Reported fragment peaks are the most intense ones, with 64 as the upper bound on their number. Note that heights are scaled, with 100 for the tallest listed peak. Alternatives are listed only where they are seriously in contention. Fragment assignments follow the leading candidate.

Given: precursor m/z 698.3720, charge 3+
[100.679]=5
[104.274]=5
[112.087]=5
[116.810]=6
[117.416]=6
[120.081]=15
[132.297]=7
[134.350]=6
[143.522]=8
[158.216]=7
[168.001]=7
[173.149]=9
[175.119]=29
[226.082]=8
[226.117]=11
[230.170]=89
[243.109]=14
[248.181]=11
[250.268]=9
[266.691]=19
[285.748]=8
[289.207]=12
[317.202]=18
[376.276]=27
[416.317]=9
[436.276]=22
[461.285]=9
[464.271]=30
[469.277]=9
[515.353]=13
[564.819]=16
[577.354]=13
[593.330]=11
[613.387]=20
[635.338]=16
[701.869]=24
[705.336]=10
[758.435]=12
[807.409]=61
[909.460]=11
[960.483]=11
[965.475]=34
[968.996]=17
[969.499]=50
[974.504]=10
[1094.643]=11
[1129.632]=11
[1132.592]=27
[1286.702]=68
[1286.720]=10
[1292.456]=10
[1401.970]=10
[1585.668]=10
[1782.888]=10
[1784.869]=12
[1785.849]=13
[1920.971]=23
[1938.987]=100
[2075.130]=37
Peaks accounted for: y1 +R (175.12), y2++ +K(tmt) (266.69), y7++ (564.82), y8++ +G (593.33), y9 +T (1286.70), b1 +(tmt)-S (317.20), b2 +F (464.27), b3 +L (577.35), b5 +DD (807.41), b7 +TG (965.48), y2-NH3 (515.35), y4-NH3 (758.44), y9-NH3++ (635.34), a1 (289.21), a2 (436.28), immonium R-NH3 (112.09), immonium F (120.08), intact tag (230.17)
Best hit: (tmt)-SFLDDTGPQQNEK(tmt)R 0.99
Modifications: a TMT 6/10/11-plex tag on the N-terminus and a TMT 6/10/11-plex tag on K13 | Elemental formula: C84[13C]8H147N23[15N]2O30 | Intensity explained: 44% | Bonds covered: 8 of 13 | Protein match: Rab-like protein 6 (RABL6, A0A8C0YXE5) | Position in protein: 429-442 | Taxon: Canis lupus | Measured neutral mass: 2092.094 Da

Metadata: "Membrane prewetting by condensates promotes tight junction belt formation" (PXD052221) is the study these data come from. The sample originates from Canis lupus familiaris. Sample details: strain: MDCK-II. Enzyme used for proteolysis: trypsin. The spectra were recorded on Orbitrap Fusion Lumos.